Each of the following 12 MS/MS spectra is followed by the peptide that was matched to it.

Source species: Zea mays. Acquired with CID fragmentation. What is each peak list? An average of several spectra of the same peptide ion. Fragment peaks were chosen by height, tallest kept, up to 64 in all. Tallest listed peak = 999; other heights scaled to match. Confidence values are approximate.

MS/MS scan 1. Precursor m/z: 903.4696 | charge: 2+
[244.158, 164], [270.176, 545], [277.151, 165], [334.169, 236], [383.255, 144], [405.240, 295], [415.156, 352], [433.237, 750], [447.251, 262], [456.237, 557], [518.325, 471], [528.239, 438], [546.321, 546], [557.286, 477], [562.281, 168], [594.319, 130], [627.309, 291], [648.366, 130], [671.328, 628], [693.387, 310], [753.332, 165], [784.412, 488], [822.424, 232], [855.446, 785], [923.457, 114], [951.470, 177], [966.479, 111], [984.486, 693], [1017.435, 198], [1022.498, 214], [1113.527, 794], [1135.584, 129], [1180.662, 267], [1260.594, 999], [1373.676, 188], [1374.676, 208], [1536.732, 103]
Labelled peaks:
244.158	y2
456.237	y4
557.286	y5
671.328	y6
784.412	y7
855.446	y8
984.486	y9
1113.527	y10
1260.594	y11
1373.676	y12
1536.732	y13
270.176	b3
433.237	b4
546.321	b5
693.387	b6
822.424	b7
951.470	b8
1022.498	b9
1135.584	b10
966.479	y9-H2O
405.240	a4
518.325	a5
277.151	YL internal
1374.676	y12 13C
Assignment: GLVYLFEEALNTPDPK (prob. 99%)
Calculated mass: 1804.9247 Da; Matched intensity: 78%

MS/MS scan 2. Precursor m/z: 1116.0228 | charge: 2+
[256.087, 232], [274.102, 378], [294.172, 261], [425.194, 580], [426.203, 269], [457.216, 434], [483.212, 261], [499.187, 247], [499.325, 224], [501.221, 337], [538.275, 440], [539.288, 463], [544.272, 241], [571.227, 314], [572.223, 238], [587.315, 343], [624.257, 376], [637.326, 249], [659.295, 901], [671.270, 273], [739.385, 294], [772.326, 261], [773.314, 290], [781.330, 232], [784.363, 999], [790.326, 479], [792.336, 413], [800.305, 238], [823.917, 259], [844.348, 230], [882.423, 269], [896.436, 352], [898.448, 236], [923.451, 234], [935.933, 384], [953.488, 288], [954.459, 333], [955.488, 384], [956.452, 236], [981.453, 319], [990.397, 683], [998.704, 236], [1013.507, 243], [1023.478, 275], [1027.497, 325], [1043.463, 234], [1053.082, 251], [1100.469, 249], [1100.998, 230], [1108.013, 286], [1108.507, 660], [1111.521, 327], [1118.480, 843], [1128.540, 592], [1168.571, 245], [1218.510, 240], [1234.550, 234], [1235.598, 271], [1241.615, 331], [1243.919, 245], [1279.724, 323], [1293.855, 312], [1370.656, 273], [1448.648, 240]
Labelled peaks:
425.194	y3
538.275	y4
1013.507	y9
1128.540	y10
1241.615	y11
1370.656	y12
274.102	b3
501.221	b5
659.295	b7
790.326	b8
990.397	b10
1218.510	b12
1111.521	y10-NH3
256.087	b3-H2O
483.212	b5-H2O
571.227	b6-NH3
772.326	b8-H2O
773.314	b8-NH3
844.348	b9-NH3
426.203	y3 13C
572.223	b6-NH3 13C
Assignment: GESLNSAMAELDSTSSLLYDK (prob. 99%)
Calculated mass: 2230.0311 Da; Matched intensity: 36%

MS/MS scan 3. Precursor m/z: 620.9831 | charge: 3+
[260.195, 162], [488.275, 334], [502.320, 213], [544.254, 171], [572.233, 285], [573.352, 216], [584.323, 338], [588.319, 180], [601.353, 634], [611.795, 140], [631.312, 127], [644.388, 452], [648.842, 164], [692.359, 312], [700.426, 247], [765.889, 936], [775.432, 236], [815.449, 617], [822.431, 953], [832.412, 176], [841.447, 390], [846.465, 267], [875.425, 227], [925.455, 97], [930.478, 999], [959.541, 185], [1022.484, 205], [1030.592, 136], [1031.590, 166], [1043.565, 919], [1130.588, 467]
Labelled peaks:
260.195	y2
502.320	y4
573.352	y5
644.388	y6
775.432	y7
846.465	y8
959.541	y9
1030.592	y10
584.323	y11++
648.842	y12++
692.359	y13++
765.889	y14++
822.431	y15++
1031.590	y10 13C
Assignment: GC[Carbamidomethyl]LFSEHALAMAALELK (prob. 99%)
Calculated mass: 1859.9274 Da; Matched intensity: 43%

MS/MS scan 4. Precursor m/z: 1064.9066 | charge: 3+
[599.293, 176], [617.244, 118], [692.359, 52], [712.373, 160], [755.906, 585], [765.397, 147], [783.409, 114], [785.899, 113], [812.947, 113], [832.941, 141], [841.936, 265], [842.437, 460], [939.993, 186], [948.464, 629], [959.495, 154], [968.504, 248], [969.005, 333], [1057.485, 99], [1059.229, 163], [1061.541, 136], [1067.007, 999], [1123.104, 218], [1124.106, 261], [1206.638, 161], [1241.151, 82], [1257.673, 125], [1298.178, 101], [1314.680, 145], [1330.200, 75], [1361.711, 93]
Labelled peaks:
948.464	y10
1061.541	y11
1257.673	y13
1314.680	y14
755.906	y16++
1241.151	y26++
1361.711	y29++
599.293	b6
712.373	b7
783.409	b8
841.936	b17++
939.993	b19++
968.504	b20++
1123.104	b23++
765.397	b8-H2O
832.941	b17-H2O++
959.495	b20-H2O++
1059.229	parent-NH3+++
842.437	b17++ 13C
969.005	b20++ 13C
Assignment: ELEVGALAAVGAHHDVLPVGPVLPSGGDAGIFK (prob. 90%)
Calculated mass: 3191.6979 Da; Matched intensity: 69%

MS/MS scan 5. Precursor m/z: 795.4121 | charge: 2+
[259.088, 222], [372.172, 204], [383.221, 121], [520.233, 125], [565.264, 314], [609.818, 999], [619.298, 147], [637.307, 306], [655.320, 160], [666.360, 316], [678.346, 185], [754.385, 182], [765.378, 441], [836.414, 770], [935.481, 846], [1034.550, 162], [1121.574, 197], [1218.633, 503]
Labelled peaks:
565.264	y5
678.346	y6
765.378	y7
836.414	y8
935.481	y9
1034.550	y10
1121.574	y11
1218.633	y12
609.818	y12++
666.360	y13++
259.088	b2
372.172	b3
655.320	b6
754.385	b7
637.307	b6-H2O
383.221	PSVV internal
Assignment: EELPSVVASLGGFER (prob. 99%)
Calculated mass: 1588.8097 Da; Matched intensity: 96%

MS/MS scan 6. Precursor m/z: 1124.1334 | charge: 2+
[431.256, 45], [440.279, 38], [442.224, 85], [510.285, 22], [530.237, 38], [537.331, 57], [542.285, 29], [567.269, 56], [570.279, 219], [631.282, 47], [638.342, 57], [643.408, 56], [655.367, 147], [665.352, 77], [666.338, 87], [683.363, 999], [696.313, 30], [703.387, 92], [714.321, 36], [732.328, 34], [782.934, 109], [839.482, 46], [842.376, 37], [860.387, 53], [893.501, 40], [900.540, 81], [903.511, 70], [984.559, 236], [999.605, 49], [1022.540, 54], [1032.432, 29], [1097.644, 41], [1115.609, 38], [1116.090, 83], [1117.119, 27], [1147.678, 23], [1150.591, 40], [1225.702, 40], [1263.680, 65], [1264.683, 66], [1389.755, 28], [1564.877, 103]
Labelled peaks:
703.387	y6
984.559	y9
1097.644	y10
1225.702	y11
1564.877	y14
782.934	y14++
839.482	y15++
903.511	y16++
442.224	b5
570.279	b6
683.363	b7
893.501	b9
1022.540	b10
1150.591	b11
1263.680	b12
665.352	b7-H2O
666.338	b7-NH3
542.285	a6
655.367	a7
1115.609	parent-NH3++
1264.683	b12 13C
Assignment: GDLGVQIPLEQIPAIQESIVK (prob. 90%)
Calculated mass: 2246.2522 Da; Matched intensity: 74%

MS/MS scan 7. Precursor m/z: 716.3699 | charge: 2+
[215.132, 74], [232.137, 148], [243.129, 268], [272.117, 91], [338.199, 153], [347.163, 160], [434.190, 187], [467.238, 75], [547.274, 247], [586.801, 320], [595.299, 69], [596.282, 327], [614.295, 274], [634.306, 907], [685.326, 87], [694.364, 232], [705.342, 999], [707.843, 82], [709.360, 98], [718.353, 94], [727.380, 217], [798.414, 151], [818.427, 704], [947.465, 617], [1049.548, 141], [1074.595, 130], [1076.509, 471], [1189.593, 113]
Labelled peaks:
232.137	y2
347.163	y3
434.190	y4
547.274	y5
634.306	y6
705.342	y7
818.427	y8
947.465	y9
1076.509	y10
1189.593	y11
595.299	y11++
243.129	b2
614.295	b5
727.380	b6
798.414	b7
338.199	b3-H2O
467.238	b4-H2O
596.282	b5-H2O
709.360	b6-H2O
215.132	a2
707.843	parent-NH3++
Assignment: ELLEELASLSN[Deamidated]GR (prob. 99%)
Calculated mass: 1430.7253 Da; Matched intensity: 85%

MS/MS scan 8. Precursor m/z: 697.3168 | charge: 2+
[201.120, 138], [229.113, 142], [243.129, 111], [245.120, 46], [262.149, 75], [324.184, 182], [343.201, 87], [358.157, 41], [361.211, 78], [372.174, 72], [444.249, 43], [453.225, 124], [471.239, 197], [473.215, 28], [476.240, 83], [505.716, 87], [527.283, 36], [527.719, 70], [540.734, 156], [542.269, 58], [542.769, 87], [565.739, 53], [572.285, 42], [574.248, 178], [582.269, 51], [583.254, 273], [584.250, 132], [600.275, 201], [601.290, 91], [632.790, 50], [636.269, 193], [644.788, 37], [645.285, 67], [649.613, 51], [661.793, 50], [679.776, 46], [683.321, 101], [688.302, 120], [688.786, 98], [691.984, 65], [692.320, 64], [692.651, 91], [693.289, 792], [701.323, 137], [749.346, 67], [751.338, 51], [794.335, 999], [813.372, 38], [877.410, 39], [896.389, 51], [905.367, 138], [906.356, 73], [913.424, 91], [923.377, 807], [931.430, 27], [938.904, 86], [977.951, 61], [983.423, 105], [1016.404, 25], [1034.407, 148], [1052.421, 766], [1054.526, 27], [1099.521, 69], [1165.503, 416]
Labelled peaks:
262.149	y2
361.211	y3
476.240	y4
636.269	y5
693.289	y6
794.335	y7
923.377	y8
1052.421	y9
1165.503	y10
583.254	y10++
632.790	y11++
229.113	b2
471.239	b4
600.275	b5
701.323	b6
245.120	y2-NH3
343.201	y3-H2O
905.367	y8-H2O
906.356	y8-NH3
1034.407	y9-H2O
574.248	y10-H2O++
324.184	b3-H2O
453.225	b4-H2O
582.269	b5-H2O
683.321	b6-H2O
201.120	a2
572.285	a5
688.302	parent-H2O++
688.786	parent-NH3++
243.129	LE internal
372.174	LEE internal
473.215	LEET internal
Assignment: EVLEETGC[Carbamidomethyl]DVSR (prob. 99%)
Calculated mass: 1392.6191 Da; Matched intensity: 77%

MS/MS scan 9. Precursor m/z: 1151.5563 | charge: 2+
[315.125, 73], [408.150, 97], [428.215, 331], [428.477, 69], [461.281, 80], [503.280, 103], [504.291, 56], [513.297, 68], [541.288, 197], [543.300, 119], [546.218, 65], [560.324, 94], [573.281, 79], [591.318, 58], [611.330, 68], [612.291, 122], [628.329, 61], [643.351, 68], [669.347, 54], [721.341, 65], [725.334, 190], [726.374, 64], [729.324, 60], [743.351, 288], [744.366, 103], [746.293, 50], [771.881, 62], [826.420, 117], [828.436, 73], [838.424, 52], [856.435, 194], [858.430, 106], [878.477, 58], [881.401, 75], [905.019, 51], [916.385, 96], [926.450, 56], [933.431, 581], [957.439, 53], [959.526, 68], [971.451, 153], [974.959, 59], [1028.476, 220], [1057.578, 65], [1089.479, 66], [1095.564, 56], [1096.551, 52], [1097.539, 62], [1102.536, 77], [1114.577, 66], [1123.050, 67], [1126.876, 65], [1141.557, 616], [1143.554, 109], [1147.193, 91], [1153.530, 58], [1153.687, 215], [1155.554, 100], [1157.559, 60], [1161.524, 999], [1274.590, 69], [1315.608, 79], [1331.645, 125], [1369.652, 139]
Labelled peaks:
503.280	y4
721.341	y6
933.431	y8
1161.524	y10
1274.590	y11
1331.645	y12
881.401	y16++
1123.050	y21++
428.215	b5
541.288	b6
628.329	b7
743.351	b8
856.435	b9
971.451	b10
1028.476	b11
1141.557	b12
1369.652	b14
573.281	y5-NH3
916.385	y8-NH3
771.881	y14-NH3++
725.334	b8-H2O
838.424	b9-H2O
513.297	a6
828.436	a9
504.291	y4 13C
744.366	b8 13C
Assignment: GAIDAISDIDGLPMPDMSSIQR (prob. 99%)
Calculated mass: 2301.0981 Da; Matched intensity: 63%

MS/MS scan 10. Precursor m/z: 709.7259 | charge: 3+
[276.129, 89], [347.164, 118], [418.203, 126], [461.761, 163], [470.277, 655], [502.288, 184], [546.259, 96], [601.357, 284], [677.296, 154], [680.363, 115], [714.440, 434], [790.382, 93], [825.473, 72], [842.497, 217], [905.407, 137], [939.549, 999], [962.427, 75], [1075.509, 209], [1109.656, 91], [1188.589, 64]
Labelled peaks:
502.288	y4
601.357	y5
714.440	y6
842.497	y7
939.549	y8
470.277	y8++
1109.656	y10
276.129	b3
347.164	b4
418.203	b5
546.259	b6
677.296	b7
790.382	b8
905.407	b9
1075.509	b11
1188.589	b12
825.473	y7-NH3
461.761	y8-NH3++
680.363	PQIVQN internal
Assignment: GAFAAQMIDLGLPQIVQNLK (prob. 99%)
Calculated mass: 2126.1558 Da; Matched intensity: 98%

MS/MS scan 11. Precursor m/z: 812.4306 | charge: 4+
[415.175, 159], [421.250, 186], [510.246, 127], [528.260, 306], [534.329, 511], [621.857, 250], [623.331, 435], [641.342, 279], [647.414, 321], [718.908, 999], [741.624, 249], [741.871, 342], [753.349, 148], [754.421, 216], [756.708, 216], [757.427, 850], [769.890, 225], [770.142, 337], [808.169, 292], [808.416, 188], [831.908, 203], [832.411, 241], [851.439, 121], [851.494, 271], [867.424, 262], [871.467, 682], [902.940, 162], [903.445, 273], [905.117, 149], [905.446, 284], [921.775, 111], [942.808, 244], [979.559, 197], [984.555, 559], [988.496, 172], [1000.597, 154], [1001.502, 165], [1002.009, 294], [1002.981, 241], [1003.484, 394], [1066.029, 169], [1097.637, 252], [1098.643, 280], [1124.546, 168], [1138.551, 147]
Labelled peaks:
1000.597	y8
621.857	y10++
757.427	y13++
1001.502	y18++
1066.029	y19++
756.708	y20+++
905.117	y24+++
942.808	y25+++
988.496	y26+++
741.624	y26++++
769.890	y27++++
421.250	b4
534.329	b5
647.414	b6
851.494	b8
979.559	b9
623.331	b11++
831.908	b15++
867.424	b16++
902.940	b17++
1002.981	b19++
808.169	parent-NH3++++
741.871	y26++++ 13C
770.142	y27++++ 13C
808.416	parent-NH3++++ 13C
832.411	b15++ 13C
903.445	b17++ 13C
905.446	y24+++ 13C
1002.009	y18++ 13C
1003.484	b19++ 13C
Assignment: GILHLLGFQHESSNEAAAELEKEEQLILK (prob. 90%)
Calculated mass: 3245.6932 Da; Matched intensity: 65%

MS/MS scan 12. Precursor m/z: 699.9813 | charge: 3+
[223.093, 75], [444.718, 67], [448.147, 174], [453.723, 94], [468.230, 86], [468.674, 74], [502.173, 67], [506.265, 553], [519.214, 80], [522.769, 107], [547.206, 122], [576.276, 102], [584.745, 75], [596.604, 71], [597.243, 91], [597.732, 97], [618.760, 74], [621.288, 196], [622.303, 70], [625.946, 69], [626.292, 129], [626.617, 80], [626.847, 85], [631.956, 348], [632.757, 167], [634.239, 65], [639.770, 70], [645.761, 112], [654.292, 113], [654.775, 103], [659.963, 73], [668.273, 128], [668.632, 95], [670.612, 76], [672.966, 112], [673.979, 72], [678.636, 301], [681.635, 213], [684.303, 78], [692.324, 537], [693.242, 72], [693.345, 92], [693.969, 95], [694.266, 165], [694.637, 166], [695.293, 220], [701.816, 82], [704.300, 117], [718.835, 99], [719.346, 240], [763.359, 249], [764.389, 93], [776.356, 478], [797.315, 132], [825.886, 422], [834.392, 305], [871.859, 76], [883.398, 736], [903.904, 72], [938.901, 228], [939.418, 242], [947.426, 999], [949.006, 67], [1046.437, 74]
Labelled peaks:
506.265	y4
621.288	y5
692.324	y6
763.359	y7
834.392	y8
718.835	y13++
776.356	y14++
825.886	y15++
883.398	y16++
947.426	y17++
631.956	y17+++
448.147	b4
547.206	b5
597.243	b10++
632.757	b11++
668.273	b12++
938.901	y17-NH3++
519.214	a5
678.636	parent-CH4SO+++
693.969	parent-H2O+++
939.418	y17-NH3++ 13C
Assignment: GM[Oxidation]QDVDDRPYAAAADPFSR (prob. 99%)
Calculated mass: 2096.9222 Da; Matched intensity: 61%